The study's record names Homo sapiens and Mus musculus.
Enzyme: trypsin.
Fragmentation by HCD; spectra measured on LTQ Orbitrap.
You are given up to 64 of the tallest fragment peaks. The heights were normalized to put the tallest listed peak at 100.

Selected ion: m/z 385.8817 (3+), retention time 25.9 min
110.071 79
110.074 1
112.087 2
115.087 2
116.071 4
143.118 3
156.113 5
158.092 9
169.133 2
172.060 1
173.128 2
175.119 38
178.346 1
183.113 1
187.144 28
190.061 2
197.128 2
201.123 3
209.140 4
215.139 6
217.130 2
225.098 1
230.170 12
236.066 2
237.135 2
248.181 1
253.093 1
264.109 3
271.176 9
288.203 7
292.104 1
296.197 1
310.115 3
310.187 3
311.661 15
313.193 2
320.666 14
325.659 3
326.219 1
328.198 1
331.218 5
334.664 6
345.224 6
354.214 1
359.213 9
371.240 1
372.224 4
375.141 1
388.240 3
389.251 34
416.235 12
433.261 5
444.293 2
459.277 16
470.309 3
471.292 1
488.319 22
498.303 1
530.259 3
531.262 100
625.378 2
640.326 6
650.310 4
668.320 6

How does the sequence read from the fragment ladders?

Precursor record: m/z 385.8817 | charge 3+ | neutral mass 1154.623 Da.

For the y series, read from the C-terminus and start from water plus a proton (19.018):
y1 175.119: +156.101 = R
y2 288.203: +113.084 = L/I
y3 389.251: +101.048 = T
y4 488.319: +99.068 = V
y5 625.378: +137.059 = H
From the final y ion to the full peptide (MH+): 530.25 = a gap that could be D + W, after taking off the terminal +229.16

From a start of one proton (1.007), the b ions read from the N-terminal end:
b1 359.213: +358.206 = E with the terminal +229.16
b2 416.235: +57.022 = G
b3 531.262: +115.027 = D
b4 668.320: +137.058 = H

Answer: the peptide is [+229.1629]-EGDHVTIR, with calculated mass 1154.625 Da. Note that the steps do not separate L from I.

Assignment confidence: confident, 99%
Annotation: [(110.071, "immonium H"), (112.087, "immonium R-NH3"), (158.092, "y1-NH3"), (173.128, "internal VT-CO"), (175.119, "y1"), (183.113, "internal VT-H2O"), (187.144, "internal TI-CO"), (197.128, "internal TI-H2O"), (201.123, "internal VT"), (209.140, "internal HV-CO"), (215.139, "internal TI"), (225.098, "internal DH-CO"), (230.170, "intact tag"), (237.135, "internal HV"), (253.093, "internal DH"), (271.176, "y2-NH3"), (288.203, "y2"), (310.115, "internal GDH"), (313.193, "y5++"), (325.659, "b4-H2O++"), (331.218, "a1"), (334.664, "b4++"), (359.213, "b1"), (371.240, "y3-H2O"), (372.224, "y3-NH3"), (388.240, "a2"), (389.251, "y3"), (416.235, "b2"), (470.309, "y4-H2O"), (471.292, "y4-NH3"), (488.319, "y4"), (531.262, "b3"), (625.378, "y5"), (640.326, "a4"), (650.310, "b4-H2O"), (668.320, "b4")]